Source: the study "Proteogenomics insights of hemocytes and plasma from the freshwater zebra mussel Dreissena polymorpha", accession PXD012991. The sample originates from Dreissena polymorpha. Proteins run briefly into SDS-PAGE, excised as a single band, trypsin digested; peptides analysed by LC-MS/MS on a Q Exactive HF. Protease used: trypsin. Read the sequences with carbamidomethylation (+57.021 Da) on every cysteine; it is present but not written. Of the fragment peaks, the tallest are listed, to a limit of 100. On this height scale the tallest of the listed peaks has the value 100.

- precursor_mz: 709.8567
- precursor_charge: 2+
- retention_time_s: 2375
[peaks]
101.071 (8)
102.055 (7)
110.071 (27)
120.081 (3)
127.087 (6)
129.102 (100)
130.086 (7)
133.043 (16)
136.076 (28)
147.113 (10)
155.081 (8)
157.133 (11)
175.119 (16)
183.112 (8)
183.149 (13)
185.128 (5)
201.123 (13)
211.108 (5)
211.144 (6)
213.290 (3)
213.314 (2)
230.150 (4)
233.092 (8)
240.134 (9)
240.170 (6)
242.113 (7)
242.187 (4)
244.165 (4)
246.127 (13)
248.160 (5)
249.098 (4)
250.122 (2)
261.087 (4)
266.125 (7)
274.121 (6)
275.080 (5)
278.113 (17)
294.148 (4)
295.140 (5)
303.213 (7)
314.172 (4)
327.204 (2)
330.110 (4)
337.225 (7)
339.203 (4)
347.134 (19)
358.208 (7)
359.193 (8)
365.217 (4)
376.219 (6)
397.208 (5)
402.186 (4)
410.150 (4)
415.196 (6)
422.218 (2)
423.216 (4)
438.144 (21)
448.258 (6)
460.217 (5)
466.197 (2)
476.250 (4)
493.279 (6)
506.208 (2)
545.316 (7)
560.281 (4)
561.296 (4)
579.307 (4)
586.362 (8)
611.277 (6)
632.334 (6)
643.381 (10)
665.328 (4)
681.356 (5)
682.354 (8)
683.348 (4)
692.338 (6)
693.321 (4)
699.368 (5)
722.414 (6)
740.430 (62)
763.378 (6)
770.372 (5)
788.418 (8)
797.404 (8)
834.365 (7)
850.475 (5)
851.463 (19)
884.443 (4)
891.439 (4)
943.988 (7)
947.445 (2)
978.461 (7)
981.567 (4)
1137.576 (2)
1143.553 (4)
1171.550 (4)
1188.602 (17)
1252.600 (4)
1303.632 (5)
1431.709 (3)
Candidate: YNCIQPGPIQTK (0.99)
Chemical formula: C62H99N17O19S | Calculated mass: 1417.7024 Da | Matched intensity: 46% | Cleavages seen: 8 of 11 | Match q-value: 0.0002 | From protein: 2,4-dienoyl-CoA reductase, mitochondrial (DPMN_170479, A0A9D4DZC3) | Organism: Dreissena polymorpha | Residues the ladder does not order: Y1-N2, I4-Q5, P8-I9
Peak identities: {"147.11": "y1 +K", "248.16": "y2 +T", "376.22": "y3 +Q", "586.36": "y5 +PI", "643.38": "y6 +G", "740.43": "y7 +P", "981.57": "y9 +IQ", "278.11": "b2 +YN", "438.14": "b3 +C", "1171.55": "b10", "129.10": "y1-H2O", "130.09": "y1-NH3", "230.15": "y2-H2O", "358.21": "y3-H2O", "359.19": "y3-NH3", "722.41": "y7-H2O", "850.48": "y8-H2O", "851.46": "y8-NH3", "261.09": "b2-NH3", "250.12": "a2", "410.15": "a3", "1143.55": "a10", "339.20": "internal IQP", "365.22": "internal PGPI", "493.28": "internal PGPIQ", "101.07": "Imm-Q", "133.04": "Imm-C(cam)", "136.08": "Imm-Y"}